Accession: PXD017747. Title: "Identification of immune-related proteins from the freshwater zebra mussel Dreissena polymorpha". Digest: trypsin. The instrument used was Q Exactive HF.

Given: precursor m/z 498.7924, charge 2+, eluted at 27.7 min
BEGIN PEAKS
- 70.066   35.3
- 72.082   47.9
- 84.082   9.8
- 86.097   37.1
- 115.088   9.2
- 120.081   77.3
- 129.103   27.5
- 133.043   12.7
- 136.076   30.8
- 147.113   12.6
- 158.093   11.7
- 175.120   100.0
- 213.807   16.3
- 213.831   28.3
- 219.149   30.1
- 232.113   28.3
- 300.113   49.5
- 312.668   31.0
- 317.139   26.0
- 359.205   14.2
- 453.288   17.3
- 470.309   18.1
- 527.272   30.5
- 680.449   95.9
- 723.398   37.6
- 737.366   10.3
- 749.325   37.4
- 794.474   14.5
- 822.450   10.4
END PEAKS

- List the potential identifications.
    C[Carbamidomethyl]RPLPVVR	0.98

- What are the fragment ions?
  y1 at 175.120, y4 at 470.309, y6 at 680.449, b2 at 317.139, b4 at 527.272, b5 2+ at 312.668, b6 at 723.398, y1-NH3 at 158.093, y4-NH3 at 453.288, b2-NH3 at 300.113, a1 at 133.043, imm. P at 70.066, imm. V at 72.082, imm. L/I at 86.097

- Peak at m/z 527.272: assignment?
  Ion: b4. m/z: 527.272. Corresponds to the first 4 residues (CRPL), charge 1+.

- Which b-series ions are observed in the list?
  b2, b4, b5 and b6.

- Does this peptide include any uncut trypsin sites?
  None.